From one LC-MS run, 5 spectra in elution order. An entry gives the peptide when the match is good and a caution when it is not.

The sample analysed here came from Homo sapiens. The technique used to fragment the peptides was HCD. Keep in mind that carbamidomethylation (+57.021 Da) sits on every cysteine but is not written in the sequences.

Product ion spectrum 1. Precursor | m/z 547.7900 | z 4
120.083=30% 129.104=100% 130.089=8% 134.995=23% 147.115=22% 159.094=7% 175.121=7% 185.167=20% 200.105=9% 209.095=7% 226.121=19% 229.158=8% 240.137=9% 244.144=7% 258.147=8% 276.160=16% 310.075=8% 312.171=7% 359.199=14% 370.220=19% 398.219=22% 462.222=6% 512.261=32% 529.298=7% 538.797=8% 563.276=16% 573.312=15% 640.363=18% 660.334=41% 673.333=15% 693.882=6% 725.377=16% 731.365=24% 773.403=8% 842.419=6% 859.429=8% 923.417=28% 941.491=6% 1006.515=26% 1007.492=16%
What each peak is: 129.104 (y(1)-18) | 660.334 (y(6)) | 512.261 (b(5)) | 120.083 (immonium F) | 731.365 (y(7)) | 398.219 (b(4)) | 147.115 (y(1)) | 370.220 (b(7)^2+) | 640.363 (b(6)) | 725.377 (y(13)^2+) | 563.276 (y(5)) | 276.160 (y(2)) | 200.105 (internal-QA) | 130.089 (y(1)-17) | 258.147 (y(2)-18) | 859.429 (y(8)) | 312.171 (b(6)-17^2+) | 244.144 (b(2)) | 462.222 (y(4)) | 941.491 (b(9))
Match: RSPGNKVSDIKFQAPTGEEK (90%)
Calculated monoisotopic mass: 2187.1284 Da
Cleavages seen: 13 of 19
Order taken from the database: R1-S2, P3-G4, S8-D9, I10-F12, G17-E18

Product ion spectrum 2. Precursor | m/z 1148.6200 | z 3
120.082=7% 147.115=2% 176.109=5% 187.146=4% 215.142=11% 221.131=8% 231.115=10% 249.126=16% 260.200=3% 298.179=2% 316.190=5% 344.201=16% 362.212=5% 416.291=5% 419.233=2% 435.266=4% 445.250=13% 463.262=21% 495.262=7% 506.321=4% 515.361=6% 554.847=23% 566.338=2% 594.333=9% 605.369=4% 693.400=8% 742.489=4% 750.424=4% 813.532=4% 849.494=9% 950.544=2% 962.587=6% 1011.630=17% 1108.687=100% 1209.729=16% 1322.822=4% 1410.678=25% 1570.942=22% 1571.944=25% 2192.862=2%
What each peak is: 1108.687 (y(11)) | 1571.944 (y(15) M+1) | 554.847 (y(11)^2+) | 1570.942 (y(15)) | 463.262 (internal-FTIT) | 1011.630 (y(10)) | 249.126 (internal-FT) | 344.201 (internal-FTI-18) | 1209.729 (y(12)) | 215.142 (internal-TI) | 231.115 (internal-FT-18) | 594.333 (internal-PPTAQV) | 221.131 (internal-FT-28) | 120.082 (immonium F) | 495.262 (internal-PPTAQ) | 515.361 (y(5)) | 416.291 (y(4)) | 362.212 (internal-FTI) | 316.190 (internal-TIT) | 605.369 (y(12)^2+) | 742.489 (y(7)) | 1322.822 (y(13)) | 187.146 (internal-TI-28) | 506.321 (y(10)^2+) | 813.532 (y(8)) | 260.200 (y(2)) | 298.179 (internal-TIT-18) | 147.115 (y(1))
Match: PKNFWN[Deamidated]GRWRSEWKFTITPPTAQVVGVLK (70%); else PKN[Deamidated]FWNGRWRSEWKFTITPPTAQVVGVLK (15%); else anything else (15%)
The doubt is over which residue is modified.

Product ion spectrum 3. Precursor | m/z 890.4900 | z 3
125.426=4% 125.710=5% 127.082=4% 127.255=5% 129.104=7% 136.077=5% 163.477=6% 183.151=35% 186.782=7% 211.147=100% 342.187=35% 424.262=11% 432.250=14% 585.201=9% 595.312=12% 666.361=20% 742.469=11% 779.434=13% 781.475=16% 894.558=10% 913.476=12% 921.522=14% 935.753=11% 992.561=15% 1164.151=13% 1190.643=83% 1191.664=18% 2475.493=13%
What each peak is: 1190.643 (y(12)) | 666.361 (y(6)) | 992.561 (y(10)) | 921.522 (y(9)) | 432.250 (y(4)) | 779.434 (y(7)) | 595.312 (y(5)) | 129.104 (y(1)-18) | 136.077 (immonium Y)
Match: [Carbamyl]-QISGLNVLRVINEPTAAALAYGLDK (60%); else anything else (40%)

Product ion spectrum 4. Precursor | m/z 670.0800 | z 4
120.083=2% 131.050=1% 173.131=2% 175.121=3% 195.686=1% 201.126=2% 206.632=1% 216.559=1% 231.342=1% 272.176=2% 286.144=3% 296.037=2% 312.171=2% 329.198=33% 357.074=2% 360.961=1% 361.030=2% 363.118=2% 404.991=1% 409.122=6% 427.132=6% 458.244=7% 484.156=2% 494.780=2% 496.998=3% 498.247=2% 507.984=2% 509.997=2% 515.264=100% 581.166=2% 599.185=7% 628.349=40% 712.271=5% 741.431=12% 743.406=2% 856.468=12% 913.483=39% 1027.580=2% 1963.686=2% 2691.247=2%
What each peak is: 515.264 (y(5)) | 628.349 (y(6)) | 913.483 (y(9)) | 329.198 (y(3)) | 741.431 (y(7)) | 856.468 (y(8)) | 458.244 (y(4)) | 175.121 (y(1)) | 286.144 (internal-LGD) | 272.176 (y(2)) | 312.171 (y(3)-17) | 173.131 (internal-SL-28) | 120.083 (immonium F) | 201.126 (internal-SL)
Match: [Carbamyl]-WDLPPQFHPRCSSLGDLLGEGPR (90%)
Calculated monoisotopic mass: 2676.2867 Da
Cleavages seen: 9 of 22
Order taken from the database: W1-L14

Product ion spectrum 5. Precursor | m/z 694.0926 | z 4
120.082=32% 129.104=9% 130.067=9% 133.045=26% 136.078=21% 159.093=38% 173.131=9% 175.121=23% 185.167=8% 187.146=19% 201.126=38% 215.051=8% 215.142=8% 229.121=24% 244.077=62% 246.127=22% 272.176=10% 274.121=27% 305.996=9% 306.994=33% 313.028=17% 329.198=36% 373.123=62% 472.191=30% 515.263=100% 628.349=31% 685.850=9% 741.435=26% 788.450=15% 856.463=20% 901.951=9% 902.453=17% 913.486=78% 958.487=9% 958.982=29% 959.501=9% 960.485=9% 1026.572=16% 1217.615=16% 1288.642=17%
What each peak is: 515.263 (y(5)) | 913.486 (y(9)) | 201.126 (internal-SL) | 159.093 (immonium W) | 329.198 (y(3)) | 120.082 (immonium F) | 628.349 (y(6)) | 741.435 (y(7)) | 133.045 (immonium C(cam)) | 229.121 (internal-DL) | 175.121 (y(1)) | 856.463 (y(8)) | 1026.572 (y(10)) | 272.176 (y(2)) | 173.131 (internal-SL-28)
Match: [Acetyl]-PWDLPPQFHPRCSSLGDLLGEGPR (90%)
Calculated monoisotopic mass: 2772.3442 Da
Cleavages seen: 9 of 23
Order taken from the database: P1-S14, G20-E21